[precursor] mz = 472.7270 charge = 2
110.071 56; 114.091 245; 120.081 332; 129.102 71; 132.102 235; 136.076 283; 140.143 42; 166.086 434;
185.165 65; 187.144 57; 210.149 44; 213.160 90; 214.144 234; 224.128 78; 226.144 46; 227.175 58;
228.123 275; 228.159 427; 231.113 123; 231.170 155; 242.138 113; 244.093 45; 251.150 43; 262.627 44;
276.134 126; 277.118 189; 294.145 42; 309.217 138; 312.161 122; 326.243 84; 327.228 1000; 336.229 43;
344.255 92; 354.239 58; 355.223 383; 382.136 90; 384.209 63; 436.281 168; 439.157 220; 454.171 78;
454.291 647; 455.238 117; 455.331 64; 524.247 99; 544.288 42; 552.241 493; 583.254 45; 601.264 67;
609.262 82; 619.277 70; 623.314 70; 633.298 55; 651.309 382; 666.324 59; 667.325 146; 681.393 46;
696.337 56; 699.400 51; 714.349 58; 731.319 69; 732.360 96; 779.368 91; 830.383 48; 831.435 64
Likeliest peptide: DEHGLVQF
Chance of being right: 0.99
Mods: none | Elemental formula: C42H61N11O14 | Cleavages seen: 5 of 7 | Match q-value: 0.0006 | Measured neutral mass: 943.439 Da
Peak labels: 110.071 -> H immonium | 120.081 -> F immonium | 166.086 -> y1 | 276.134 -> y2-18 | 277.118 -> y2-17 | 294.145 -> y2 | 382.136 -> b3 | 439.157 -> b4 | 524.247 -> a5 | 552.241 -> b5 | 623.314 -> a6 | 633.298 -> b6-18 | 651.309 -> b6 | 779.368 -> b7

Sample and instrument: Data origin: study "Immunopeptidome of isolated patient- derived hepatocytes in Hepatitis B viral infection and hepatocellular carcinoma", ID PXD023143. Sample origin: Homo sapiens. The spectra come from peptides that were not subjected to protease digestion. Instrument used: Orbitrap Fusion Lumos. Fragmentation used: HCD.